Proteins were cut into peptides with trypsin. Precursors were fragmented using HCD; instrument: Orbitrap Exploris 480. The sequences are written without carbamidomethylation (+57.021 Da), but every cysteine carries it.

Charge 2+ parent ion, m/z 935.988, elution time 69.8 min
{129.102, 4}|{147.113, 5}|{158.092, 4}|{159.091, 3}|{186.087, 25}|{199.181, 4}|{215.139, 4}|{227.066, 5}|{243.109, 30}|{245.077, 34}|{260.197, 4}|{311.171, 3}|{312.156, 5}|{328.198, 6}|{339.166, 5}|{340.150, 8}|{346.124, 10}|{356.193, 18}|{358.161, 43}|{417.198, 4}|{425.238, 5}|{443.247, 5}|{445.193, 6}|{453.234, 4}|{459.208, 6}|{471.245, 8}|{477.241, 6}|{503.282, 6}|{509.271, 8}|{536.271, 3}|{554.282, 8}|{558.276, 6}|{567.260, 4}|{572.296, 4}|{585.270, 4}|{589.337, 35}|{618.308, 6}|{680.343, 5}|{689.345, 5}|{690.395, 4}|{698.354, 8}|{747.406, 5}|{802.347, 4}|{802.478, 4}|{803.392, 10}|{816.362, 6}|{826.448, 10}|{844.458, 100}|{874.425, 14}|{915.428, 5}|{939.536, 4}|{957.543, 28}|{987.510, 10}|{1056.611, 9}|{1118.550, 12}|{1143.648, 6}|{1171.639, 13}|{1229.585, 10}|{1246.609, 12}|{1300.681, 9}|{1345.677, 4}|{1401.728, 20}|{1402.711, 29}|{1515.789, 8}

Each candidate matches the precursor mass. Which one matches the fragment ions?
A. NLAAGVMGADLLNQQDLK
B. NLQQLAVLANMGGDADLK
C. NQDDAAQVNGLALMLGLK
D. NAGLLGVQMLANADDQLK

Candidate D: NAGLLGVQMLANADDQLK. b and y ion matches: 4 for A, 5 for B, 3 for C and 16 for D.

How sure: 99%
Peak annotations:
mz,ion
129.102,y1-H2O
147.113,y1
158.092,a2
186.087,b2
243.109,b3
260.197,y2
328.198,a4
339.166,b4-NH3
356.193,b4
503.282,y4
509.271,b6-NH3
618.308,y5
689.345,y6
803.392,y7
874.425,y8
987.510,y9
1118.550,y10
1229.585,y11-NH3
1246.609,y11
1345.677,y12
1402.711,y13
1515.789,y14